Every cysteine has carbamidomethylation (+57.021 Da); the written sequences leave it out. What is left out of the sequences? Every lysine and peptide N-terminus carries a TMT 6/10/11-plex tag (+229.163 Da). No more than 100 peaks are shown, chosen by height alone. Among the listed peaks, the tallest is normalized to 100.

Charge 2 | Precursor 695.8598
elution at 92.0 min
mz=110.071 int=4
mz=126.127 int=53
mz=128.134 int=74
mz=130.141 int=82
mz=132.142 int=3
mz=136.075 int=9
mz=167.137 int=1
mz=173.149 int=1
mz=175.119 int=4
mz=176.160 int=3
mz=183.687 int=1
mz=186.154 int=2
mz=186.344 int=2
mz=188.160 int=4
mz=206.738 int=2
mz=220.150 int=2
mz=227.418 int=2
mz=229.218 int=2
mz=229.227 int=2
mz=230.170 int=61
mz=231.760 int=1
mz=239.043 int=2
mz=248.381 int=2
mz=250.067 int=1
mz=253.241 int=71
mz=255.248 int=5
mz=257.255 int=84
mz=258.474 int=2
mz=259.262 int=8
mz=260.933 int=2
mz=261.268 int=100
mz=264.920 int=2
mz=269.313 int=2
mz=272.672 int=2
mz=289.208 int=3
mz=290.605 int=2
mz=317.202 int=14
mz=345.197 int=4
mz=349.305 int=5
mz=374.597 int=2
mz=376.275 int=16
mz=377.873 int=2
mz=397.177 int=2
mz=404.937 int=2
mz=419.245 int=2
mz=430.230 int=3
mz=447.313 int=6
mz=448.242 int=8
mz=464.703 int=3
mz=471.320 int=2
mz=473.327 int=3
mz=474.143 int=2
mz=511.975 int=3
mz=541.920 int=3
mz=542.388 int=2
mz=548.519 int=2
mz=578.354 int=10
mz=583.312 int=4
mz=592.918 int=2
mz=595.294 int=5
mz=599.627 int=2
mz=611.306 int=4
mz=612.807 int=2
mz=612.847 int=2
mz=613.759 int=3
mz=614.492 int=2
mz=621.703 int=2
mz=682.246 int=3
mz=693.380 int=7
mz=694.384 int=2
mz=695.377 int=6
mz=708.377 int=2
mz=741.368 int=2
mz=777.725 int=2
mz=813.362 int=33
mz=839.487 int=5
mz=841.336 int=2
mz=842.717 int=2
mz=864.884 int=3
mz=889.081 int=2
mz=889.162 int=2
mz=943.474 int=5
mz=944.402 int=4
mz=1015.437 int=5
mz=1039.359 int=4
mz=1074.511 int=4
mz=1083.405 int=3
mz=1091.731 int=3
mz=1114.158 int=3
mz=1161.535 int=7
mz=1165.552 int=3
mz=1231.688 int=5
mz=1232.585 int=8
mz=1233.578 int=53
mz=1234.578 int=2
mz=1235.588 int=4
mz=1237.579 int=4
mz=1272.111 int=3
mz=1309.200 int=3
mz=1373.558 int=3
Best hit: SMYSDMAK, 0.99
Mods: only the fixed ones
Molecular formula: C54[13C]8H101N11[15N]2O18S2
Precursor mass error: +0.9 ppm
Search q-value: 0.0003
Measured neutral mass: 1389.705 Da
Residues whose order the peaks leave open: none
Fragment matches: 126.127 reporter ion | 128.134 reporter ion | 130.141 reporter ion | 136.075 Imm-Y | 230.170 cleaved tag | 289.208 a1 | 317.202 b1 | 376.275 y1 | 430.230 b2-H2O | 447.313 y2 | 448.242 b2 | 578.354 y3 | 583.312 a3 | 611.306 b3 | 693.380 y4 | 694.384 y4 M+1 | 813.362 b5 | 943.474 y6 | 944.402 b6 | 1015.437 b7 | 1074.511 y7

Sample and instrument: The sample was prepared from Mytilus galloprovincialis. Experimental condition: run type: fraction series; material: gills; mixed conditions: control, solvent control (acetone) and TDCPP 10 µg/L at 7 and 28 days; extract: high pH reversed-phase peptide fraction; fraction: fraction 4. Digest: trypsin. Instrument for these spectra: LTQ Orbitrap Elite.